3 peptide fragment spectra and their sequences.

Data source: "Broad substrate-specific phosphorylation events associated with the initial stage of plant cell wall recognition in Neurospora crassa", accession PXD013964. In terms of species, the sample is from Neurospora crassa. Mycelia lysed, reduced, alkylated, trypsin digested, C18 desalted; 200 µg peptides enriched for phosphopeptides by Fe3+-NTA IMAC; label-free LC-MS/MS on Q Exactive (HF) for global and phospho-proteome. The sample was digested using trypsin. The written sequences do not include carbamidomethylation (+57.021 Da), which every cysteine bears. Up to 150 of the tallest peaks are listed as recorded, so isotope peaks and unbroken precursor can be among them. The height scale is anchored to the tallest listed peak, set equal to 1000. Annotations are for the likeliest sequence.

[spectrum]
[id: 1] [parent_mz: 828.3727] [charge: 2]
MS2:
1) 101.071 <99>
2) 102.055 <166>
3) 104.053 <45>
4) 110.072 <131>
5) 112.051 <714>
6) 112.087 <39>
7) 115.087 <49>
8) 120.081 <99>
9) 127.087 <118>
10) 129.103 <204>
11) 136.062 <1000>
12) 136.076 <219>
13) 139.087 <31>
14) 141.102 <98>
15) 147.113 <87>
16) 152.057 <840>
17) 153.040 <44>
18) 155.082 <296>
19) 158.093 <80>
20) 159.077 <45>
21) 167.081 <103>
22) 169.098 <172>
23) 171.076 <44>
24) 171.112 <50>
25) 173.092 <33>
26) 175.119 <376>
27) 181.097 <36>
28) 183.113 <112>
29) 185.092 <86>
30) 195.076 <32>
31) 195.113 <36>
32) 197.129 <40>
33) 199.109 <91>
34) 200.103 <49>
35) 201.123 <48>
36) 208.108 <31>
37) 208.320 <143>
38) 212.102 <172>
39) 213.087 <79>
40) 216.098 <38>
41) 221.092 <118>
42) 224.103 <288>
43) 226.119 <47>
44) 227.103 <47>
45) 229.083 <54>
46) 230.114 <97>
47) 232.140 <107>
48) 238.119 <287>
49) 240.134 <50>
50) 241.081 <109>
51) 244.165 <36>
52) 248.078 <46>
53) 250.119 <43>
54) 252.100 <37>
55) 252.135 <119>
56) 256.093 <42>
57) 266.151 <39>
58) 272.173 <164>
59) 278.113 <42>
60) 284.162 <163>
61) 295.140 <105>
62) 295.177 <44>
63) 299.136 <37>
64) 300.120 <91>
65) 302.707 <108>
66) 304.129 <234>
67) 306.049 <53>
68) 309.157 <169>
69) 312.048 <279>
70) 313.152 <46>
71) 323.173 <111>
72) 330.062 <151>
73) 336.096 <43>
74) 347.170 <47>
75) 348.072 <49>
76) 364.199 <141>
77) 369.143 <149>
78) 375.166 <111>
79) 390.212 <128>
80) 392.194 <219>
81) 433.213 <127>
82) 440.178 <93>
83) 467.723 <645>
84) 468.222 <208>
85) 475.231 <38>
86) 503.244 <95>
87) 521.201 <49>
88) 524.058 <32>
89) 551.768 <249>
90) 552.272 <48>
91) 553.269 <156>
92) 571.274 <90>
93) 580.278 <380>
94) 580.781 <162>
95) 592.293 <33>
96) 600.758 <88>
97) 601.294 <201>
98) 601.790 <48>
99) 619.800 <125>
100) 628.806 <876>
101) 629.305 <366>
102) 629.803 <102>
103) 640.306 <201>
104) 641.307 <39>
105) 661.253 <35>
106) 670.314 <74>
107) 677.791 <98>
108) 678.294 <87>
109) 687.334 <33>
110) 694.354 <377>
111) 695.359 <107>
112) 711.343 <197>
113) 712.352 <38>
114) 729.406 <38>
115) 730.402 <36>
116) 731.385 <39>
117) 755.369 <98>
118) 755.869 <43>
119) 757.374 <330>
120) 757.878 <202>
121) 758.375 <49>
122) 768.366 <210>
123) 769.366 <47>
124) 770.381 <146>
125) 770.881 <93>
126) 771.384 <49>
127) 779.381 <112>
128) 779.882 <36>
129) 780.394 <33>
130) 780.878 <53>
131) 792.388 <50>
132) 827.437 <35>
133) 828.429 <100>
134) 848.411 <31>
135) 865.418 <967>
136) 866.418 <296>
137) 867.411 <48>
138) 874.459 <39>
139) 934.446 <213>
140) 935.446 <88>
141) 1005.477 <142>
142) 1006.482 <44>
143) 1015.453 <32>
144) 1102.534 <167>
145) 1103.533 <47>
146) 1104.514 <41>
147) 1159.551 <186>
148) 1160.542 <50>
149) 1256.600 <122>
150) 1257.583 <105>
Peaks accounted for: 112.09 is Imm-R-NH3, 136.08 is Imm-Y, 158.09 is y_1-NH3, 175.12 is y_1, 183.11 is b_2-H2O, 201.12 is b_2, 216.10 is internal GAS, 226.12 is internal GPA, 232.14 is y_2, 252.14 is internal PGP, 284.16 is b_3-H2O, 313.15 is internal PGAS, 323.17 is internal PGPA, 336.10 is internal PAS[Phospho], 390.21 is y_4, 433.21 is y_9(2+), 467.72 is y_10-H3PO4(2+), 468.22 is y_10-H3PO4(2+) 13C, 503.24 is y_11-H3PO4(2+), 551.77 is y_12-H3PO4(2+), 552.27 is y_12-H3PO4(2+) 13C, 553.27 is y_5, 580.28 is y_13-H3PO4(2+), 580.78 is y_13-H3PO4(2+) 13C, 600.76 is y_12(2+), 628.81 is y_14-H3PO4(2+), 629.31 is y_14-H3PO4(2+) 13C, 629.80 is y_14-H3PO4(2+) 13C2, 640.31 is y_6, 641.31 is y_6 13C, 677.79 is y_14(2+), 678.29 is y_14(2+) 13C, 711.34 is y_7, 712.35 is y_7 13C, 768.37 is y_8, 769.37 is y_8 13C, 779.38 is prec-H3PO4(2+), 779.88 is prec-H3PO4(2+) 13C, 865.42 is y_9, 866.42 is y_9 13C, 934.45 is y_10-H3PO4, 935.45 is y_10-H3PO4 13C, 1005.48 is y_11-H3PO4, 1006.48 is y_11-H3PO4 13C, 1102.53 is y_12-H3PO4, 1103.53 is y_12-H3PO4 13C, 1159.55 is y_13-H3PO4, 1256.60 is y_14-H3PO4
Best candidate: ISTPGPAS[Phospho]PGASYSAGR
Probability: 0.99
Share of listed intensity explained: 42%
Order not shown by the fragments: I1-S2, P4-G5, P6-S8, S14-A15

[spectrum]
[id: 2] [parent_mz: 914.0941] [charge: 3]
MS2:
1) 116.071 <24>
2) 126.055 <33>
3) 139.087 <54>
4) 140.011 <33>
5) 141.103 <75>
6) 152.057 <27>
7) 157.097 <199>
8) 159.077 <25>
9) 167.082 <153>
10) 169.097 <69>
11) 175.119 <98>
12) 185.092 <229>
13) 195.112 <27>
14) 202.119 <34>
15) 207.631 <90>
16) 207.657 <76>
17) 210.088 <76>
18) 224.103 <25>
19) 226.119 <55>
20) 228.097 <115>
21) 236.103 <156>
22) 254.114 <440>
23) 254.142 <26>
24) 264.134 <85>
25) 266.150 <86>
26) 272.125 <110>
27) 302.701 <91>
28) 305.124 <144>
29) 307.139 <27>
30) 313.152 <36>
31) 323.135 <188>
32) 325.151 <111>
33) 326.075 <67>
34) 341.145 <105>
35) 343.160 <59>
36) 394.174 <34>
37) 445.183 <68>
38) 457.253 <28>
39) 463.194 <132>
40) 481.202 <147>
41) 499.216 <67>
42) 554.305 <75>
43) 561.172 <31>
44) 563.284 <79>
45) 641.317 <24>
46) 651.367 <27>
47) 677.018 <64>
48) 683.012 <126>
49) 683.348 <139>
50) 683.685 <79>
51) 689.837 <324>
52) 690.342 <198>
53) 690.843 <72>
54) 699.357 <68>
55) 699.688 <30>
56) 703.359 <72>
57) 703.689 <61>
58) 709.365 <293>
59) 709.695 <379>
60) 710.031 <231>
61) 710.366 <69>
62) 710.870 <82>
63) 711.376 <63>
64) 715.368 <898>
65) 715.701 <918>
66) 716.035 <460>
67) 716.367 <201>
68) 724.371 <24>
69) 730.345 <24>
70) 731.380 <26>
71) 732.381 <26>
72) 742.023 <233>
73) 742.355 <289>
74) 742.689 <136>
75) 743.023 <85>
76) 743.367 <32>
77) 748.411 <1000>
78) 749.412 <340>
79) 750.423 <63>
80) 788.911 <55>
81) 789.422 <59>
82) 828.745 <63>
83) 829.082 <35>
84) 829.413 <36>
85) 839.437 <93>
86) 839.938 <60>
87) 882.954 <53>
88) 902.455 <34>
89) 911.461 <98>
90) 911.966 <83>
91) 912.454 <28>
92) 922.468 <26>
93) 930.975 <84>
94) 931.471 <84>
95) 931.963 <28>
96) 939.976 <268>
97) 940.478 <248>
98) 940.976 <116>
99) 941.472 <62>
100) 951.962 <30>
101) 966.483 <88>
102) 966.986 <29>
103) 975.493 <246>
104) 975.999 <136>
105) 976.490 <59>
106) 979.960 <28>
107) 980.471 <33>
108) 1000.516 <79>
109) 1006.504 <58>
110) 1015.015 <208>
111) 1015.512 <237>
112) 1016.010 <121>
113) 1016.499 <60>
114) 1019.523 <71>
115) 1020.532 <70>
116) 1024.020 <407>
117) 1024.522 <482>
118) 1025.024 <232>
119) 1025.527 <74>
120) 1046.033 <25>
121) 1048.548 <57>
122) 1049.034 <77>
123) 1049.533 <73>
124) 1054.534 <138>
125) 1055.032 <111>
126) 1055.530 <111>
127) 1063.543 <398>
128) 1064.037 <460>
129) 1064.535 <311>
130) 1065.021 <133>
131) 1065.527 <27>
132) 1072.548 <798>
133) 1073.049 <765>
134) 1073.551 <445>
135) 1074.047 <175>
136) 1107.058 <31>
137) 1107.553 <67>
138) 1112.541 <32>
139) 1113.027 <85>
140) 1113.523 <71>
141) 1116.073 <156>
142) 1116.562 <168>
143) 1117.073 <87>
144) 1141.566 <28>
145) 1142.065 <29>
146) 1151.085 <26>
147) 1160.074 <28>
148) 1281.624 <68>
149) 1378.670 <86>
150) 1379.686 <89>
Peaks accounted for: 141.10 is internal PA-CO, 157.10 is internal GV, 159.08 is b_2, 167.08 is internal PS-H2O, 169.10 is internal PA, 175.12 is y_1, 185.09 is internal PS, 195.11 is internal PP, 226.12 is internal PAG, 228.10 is b_3-H3PO4, 254.11 is internal PSS-H2O, 266.15 is internal PPA, 272.13 is internal PSS, 325.15 is b_4-H3PO4, 326.08 is b_3, 457.25 is y_5, 499.22 is b_6-H3PO4, 554.31 is y_6, 563.28 is internal PSSPPP, 710.87 is y_15(2+), 711.38 is y_15(2+) 13C, 731.38 is y_8-NH3, 748.41 is y_8, 749.41 is y_8 13C, 788.91 is y_17(2+), 839.44 is y_18(2+), 839.94 is y_18(2+) 13C, 882.95 is y_19(2+), 902.46 is y_20-H2O(2+), 911.46 is y_20(2+), 911.97 is y_20(2+) 13C, 930.98 is y_21-H2O(2+), 931.47 is y_21-H2O(2+) 13C, 939.98 is y_21(2+), 940.48 is y_21(2+) 13C, 940.98 is y_21(2+) 13C2, 941.47 is y_21(2+) 13C3, 966.48 is y_22-H2O(2+), 966.99 is y_22-H2O(2+) 13C, 975.49 is y_22(2+), 976.00 is y_22(2+) 13C, 1015.02 is y_23-H2O(2+), 1015.51 is y_23-H2O(2+) 13C, 1016.01 is y_23-H2O(2+) 13C2, 1019.52 is y_11, 1020.53 is y_11 13C, 1024.02 is y_23(2+), 1024.52 is y_23(2+) 13C, 1025.02 is y_23(2+) 13C2, 1025.53 is y_23(2+) 13C3, 1063.54 is y_24-H2O(2+), 1064.04 is y_24-H2O(2+) 13C, 1064.54 is y_24-H2O(2+) 13C2, 1072.55 is y_24(2+), 1073.05 is y_24(2+) 13C, 1073.55 is y_24(2+) 13C2, 1074.05 is y_24(2+) 13C3, 1107.06 is y_25-H2O(2+), 1107.55 is y_25-NH3(2+), 1116.07 is y_25(2+)
Best candidate: ASS[Phospho]PSSPPAGGSTGVSSARPSSPPPPGGAR
Probability: 0.85
Not ruled out: ASSPSS[Phospho]PPAGGSTGVSSARPSSPPPPGGAR, probability 0.05
The site of the modification is ambiguous.
Share of listed intensity explained: 53%
Order not shown by the fragments: A1-S2, P4-S5, G14-V15, S16-R19, P20-S22, P26-A29

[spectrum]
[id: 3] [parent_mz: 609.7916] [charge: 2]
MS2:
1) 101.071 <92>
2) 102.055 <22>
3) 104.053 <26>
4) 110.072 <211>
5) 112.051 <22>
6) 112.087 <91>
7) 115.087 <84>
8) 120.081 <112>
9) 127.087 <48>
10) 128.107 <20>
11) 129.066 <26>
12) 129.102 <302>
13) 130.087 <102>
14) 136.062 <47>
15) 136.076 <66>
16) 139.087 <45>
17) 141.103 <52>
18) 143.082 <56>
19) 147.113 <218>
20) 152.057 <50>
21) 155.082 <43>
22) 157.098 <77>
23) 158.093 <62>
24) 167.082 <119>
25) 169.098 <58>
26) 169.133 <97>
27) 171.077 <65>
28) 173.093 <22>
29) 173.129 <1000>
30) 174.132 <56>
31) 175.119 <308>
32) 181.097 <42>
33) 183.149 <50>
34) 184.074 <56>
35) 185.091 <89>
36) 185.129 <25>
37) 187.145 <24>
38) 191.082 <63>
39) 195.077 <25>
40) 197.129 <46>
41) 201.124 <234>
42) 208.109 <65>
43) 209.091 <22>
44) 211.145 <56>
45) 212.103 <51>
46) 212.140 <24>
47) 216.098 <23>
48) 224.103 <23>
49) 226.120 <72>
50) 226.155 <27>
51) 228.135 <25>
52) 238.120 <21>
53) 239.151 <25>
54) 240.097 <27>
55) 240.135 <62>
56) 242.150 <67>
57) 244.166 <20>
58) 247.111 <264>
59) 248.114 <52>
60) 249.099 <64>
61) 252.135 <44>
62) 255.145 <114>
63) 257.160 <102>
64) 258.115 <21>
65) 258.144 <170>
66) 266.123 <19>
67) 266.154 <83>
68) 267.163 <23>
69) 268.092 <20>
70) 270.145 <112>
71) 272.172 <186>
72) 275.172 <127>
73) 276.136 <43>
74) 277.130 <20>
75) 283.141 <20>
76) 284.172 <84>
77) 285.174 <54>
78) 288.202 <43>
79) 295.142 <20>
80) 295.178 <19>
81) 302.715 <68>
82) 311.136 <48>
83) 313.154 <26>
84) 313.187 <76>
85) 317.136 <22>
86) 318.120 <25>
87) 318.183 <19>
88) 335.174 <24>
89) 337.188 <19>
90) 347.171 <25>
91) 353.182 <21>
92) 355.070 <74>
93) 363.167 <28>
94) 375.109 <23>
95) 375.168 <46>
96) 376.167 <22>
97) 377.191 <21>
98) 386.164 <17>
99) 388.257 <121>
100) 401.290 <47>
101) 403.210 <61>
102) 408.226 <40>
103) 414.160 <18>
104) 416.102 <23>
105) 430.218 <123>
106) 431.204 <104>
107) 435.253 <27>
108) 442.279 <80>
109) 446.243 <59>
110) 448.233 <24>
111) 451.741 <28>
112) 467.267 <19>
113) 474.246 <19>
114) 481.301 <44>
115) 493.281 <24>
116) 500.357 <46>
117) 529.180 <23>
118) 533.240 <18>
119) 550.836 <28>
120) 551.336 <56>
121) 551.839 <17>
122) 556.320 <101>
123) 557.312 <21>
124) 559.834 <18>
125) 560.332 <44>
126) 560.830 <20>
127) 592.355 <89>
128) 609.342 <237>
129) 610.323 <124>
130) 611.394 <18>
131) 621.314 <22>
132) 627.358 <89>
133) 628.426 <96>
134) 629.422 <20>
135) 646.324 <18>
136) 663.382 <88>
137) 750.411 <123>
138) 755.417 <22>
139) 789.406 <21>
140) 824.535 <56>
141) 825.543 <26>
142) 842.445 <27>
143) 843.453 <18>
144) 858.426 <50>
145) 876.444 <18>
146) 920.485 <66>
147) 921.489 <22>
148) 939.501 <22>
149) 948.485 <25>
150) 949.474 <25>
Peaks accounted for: 101.07 is Imm-Q, 120.08 is Imm-F, 129.10 is y_1-H2O, 130.09 is y_1-NH3, 147.11 is y_1, 173.13 is a_2, 174.13 is a_2 13C, 201.12 is b_2, 216.10 is internal SAG, 257.16 is y_2-H2O, 258.14 is y_2-NH3, 270.15 is b_3-H3PO4, 275.17 is y_2, 276.14 is internal AGF, 318.18 is internal GFL, 363.17 is internal SAGF, 388.26 is y_3, 446.24 is internal GFLQ, 663.38 is y_6, 750.41 is y_7, 920.49 is y_9-H3PO4, 921.49 is y_9-H3PO4 13C
Best candidate: SLS[Phospho]TSAGFLQK
Probability: 0.85
Not ruled out: SLST[Phospho]SAGFLQK, probability 0.10
The site of the modification is ambiguous.
Share of listed intensity explained: 33%
Order not shown by the fragments: S1-L2, S3-T4, A6-F8